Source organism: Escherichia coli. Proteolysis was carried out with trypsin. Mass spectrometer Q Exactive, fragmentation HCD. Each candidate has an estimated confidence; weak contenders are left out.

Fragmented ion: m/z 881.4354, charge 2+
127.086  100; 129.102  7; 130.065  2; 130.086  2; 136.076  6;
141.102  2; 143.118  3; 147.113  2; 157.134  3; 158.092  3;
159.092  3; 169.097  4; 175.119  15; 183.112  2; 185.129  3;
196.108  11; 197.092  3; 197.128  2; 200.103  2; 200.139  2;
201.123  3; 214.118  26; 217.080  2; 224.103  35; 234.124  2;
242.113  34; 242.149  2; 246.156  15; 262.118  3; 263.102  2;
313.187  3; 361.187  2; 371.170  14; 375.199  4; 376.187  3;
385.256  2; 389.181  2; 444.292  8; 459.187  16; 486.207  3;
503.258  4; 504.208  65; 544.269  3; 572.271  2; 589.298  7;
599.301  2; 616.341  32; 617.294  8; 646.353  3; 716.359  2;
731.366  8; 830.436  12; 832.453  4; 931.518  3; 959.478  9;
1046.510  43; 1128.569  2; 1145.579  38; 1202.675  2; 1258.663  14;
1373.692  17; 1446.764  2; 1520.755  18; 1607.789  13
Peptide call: [Carbamidomethyl]-PSFDIVSEVDLQEAR
Match probability: 80%
Other contenders: something else (20%)
Precursor neutral mass: 1760.856 Da
Matched peaks:
127.086 a1+
504.208 b4+
1046.510 y9+
1145.579 y10+
224.103 b2-H2O+
242.113 b2+
616.341 y5+
214.118 a2+
1520.755 y13+
1373.692 y12+
175.119 y1+
246.156 y2+
371.170 b3-H2O+
1258.663 y11+
1607.789 y14+
830.436 y7+
959.478 y8+
617.294 b5+
731.366 y6+
589.298 a5+
503.258 y4+
375.199 y3+
158.092 y1-NH3+
376.187 internal-FDI
716.359 b6+
263.102 internal-FD
217.080 internal-SE
242.149 internal-LQ
361.187 a3+
389.181 b3+